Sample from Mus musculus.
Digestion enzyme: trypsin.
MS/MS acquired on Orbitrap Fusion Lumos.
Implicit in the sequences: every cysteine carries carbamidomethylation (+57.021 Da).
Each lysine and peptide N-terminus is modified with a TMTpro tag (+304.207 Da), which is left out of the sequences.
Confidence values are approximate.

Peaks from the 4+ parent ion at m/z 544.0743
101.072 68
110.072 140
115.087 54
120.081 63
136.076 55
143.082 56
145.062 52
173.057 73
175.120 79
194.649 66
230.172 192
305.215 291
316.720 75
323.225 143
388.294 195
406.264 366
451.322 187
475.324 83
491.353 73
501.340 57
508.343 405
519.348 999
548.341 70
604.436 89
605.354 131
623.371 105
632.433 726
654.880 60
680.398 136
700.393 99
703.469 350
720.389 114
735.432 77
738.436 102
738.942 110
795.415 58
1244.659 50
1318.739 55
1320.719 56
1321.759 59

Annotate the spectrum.
ion	m/z
y(1)+	451.322
y(2)+	508.343
y(3)+	623.371
y(4)+	680.398
y(5)+	795.415
y(8)++	700.393
b(1)+	406.264
b(2)+	519.348
b(3)+	632.433
b(4)+	703.469
b(2)-H2O+	501.340
b(9)-H2O++	738.436
a(2)+	491.353
a(3)+	604.436
int. AA-CO	115.087
int. AA	143.082
int. GD-CO	145.062
int. GD	173.057
int. DK	548.341
int. GDKD	720.389
intact tag	305.215
b(9)-H2O++ M+1	738.942

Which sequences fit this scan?
TLLAAGDKDGDGK
How sure: 99%

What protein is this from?
Parvalbumin alpha (Pvalb, P32848), residues 85 to 97.